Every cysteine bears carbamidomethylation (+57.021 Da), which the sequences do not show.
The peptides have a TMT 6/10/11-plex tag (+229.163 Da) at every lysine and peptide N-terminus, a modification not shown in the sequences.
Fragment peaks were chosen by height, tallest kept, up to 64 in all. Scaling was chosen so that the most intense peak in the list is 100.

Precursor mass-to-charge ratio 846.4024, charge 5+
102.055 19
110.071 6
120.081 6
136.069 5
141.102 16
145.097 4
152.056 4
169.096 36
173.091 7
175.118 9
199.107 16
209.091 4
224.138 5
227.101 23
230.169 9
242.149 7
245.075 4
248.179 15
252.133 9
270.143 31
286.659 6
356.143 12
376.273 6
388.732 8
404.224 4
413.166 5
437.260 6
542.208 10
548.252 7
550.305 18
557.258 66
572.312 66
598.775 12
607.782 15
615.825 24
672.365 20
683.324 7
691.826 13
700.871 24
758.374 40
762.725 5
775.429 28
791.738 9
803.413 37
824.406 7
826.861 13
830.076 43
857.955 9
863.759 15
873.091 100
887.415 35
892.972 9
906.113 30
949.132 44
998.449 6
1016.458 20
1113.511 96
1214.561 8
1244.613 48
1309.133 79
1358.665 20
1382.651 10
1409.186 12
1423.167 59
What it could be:
- RYVEPPEMIGPMRPEQFSDEVEPATPEEGEPATQR (confidence 0.90)
Modifications: only the fixed ones; Molecular formula: C180[13C]4H284N47[15N]O62S2; Theoretical neutral mass: 4227.0092 Da; Explained intensity: 38%; Cleavages seen: 9 of 34; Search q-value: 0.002; Precursor neutral mass: 4226.976 Da
Fragment matches:
* 1113.511 = y10
* 572.312 = y5
* 557.258 = y10^2
* 758.374 = y7
* 887.415 = y8
* 270.143 = internal PAT
* 1016.458 = y9
* 102.055 = imm(E)
* 607.782 = y11^2
* 691.826 = y13^2
* 598.775 = y11-18^2
* 356.143 = internal PEE
* 1382.651 = y13
* 542.208 = internal PEEGE
* 252.133 = internal PAT-18
* 175.118 = y1
* 230.169 = tag ion
* 1214.561 = y11
* 548.252 = y10-18^2
* 286.659 = y5^2
* 998.449 = y9-18
* 120.081 = imm(F)
* 413.166 = internal PEEG
* 404.224 = y3

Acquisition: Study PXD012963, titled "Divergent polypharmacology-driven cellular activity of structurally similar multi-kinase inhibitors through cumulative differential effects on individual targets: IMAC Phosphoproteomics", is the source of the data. The sample under study is from Homo sapiens. The study compares two structurally related multi-kinase inhibitors, foretinib and cabozantinib, in lung cancer cells to explain their different anticancer activity. This dataset holds IMAC phosphoproteomics of H1155 cells treated with either drug or DMSO in duplicate, with all six samples combined in one TMT 6-plex pool and split into fractions. Experimental condition: strain: NCI-H1155; material: cells; health: lung cancer cell line; dose: 1 µM; time: 3 h; extract: IMAC phosphopeptide enrichment; tmt channels: DMSO vehicle, foretinib, cabozantinib (duplicates each). Protein cleavage by trypsin. Instrument for these spectra: Q Exactive.